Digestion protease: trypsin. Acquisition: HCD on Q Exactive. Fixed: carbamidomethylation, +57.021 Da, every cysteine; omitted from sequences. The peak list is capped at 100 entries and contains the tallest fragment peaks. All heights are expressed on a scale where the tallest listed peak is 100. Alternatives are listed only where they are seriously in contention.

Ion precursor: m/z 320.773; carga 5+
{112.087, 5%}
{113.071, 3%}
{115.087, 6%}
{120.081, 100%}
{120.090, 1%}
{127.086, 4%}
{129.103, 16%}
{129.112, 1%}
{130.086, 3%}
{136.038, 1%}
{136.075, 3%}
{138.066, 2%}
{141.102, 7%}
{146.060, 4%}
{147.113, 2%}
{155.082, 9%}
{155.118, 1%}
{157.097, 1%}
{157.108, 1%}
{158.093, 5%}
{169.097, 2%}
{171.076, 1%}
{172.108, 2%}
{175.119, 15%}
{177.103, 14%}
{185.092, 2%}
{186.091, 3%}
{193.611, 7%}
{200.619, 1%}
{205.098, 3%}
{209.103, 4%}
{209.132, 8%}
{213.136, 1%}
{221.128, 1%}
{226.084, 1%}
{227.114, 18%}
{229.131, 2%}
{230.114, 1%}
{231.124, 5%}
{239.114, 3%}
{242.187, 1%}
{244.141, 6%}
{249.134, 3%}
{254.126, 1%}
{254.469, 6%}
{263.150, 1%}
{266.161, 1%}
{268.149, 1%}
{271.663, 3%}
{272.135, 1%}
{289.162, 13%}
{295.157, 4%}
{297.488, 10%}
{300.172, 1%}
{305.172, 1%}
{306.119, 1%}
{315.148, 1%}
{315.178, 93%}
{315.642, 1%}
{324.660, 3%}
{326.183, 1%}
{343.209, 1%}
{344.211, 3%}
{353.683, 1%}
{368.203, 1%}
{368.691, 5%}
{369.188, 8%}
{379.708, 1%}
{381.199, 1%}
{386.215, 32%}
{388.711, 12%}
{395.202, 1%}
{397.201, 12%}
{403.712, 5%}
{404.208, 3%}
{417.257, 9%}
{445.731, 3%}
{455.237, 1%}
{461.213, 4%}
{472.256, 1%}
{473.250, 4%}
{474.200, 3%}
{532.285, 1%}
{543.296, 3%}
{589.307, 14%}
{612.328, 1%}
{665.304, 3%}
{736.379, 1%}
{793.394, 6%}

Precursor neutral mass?
1598.829 Da, which is the difference m/z − 1.00728 multiplied by 5.

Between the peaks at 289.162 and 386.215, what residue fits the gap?
With a residue mass of 97.053, proline (P) matches the gap of 97.053.

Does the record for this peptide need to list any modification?
No.

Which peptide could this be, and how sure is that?
LKHTENTFSRPGGR (confidence 99%)

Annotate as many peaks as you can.
175.119: y1, 289.162: y3, 386.215: y4, 193.611: y4^2+, 271.663: y5^2+, 315.178: y6^2+, 388.711: y7^2+, 242.187: b2, 127.086: b3^3+, 305.172: b5^2+, 157.108: y1-H2O, 158.093: y1-NH3, 272.135: y3-NH3, 368.203: y4-H2O, 369.188: y4-NH3, 263.150: y5-NH3^2+, 612.328: y6-NH3, 379.708: y7-H2O^2+, 353.683: b6-NH3^2+, 403.712: b7-H2O^2+, 404.208: b7-NH3^2+, 155.082: int PG, 239.114: int HT, 244.141: int SR, 266.161: int KH, 112.087: immonium R-NH3, 120.081: immonium F, 129.112: immonium R